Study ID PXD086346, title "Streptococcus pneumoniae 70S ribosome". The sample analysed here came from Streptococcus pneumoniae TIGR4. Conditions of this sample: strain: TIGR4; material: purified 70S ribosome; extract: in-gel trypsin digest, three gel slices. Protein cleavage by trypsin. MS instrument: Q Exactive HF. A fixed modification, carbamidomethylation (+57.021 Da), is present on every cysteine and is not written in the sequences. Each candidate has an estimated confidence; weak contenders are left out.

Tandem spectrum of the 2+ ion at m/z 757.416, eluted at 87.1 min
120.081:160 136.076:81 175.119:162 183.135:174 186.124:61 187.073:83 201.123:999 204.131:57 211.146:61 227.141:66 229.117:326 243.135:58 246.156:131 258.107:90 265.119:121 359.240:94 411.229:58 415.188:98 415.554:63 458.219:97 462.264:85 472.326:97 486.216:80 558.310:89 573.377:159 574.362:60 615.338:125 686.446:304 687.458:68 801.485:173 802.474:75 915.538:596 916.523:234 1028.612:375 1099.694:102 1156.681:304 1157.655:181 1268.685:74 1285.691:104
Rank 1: DLEGAINDITLIAR - 0.99
PTMs: none | Elemental formula: C65H112N18O23 | Source protein: Chromosomal replication initiator protein DnaA (dnaA, O08397) | Protein positions: 319-332 | Protein's organism: Streptococcus pneumoniae
Labelled peaks:
175.119	y1
187.073	internal EG
201.123	a2
229.117	b2
243.135	internal LE
246.156	y2
258.107	internal EGA
359.240	y3
415.188	b4
472.326	y4
486.216	b5
573.377	y5
686.446	y6
801.485	y7
915.538	y8
1028.612	y9
1156.681	y11
1268.685	b12
1285.691	y12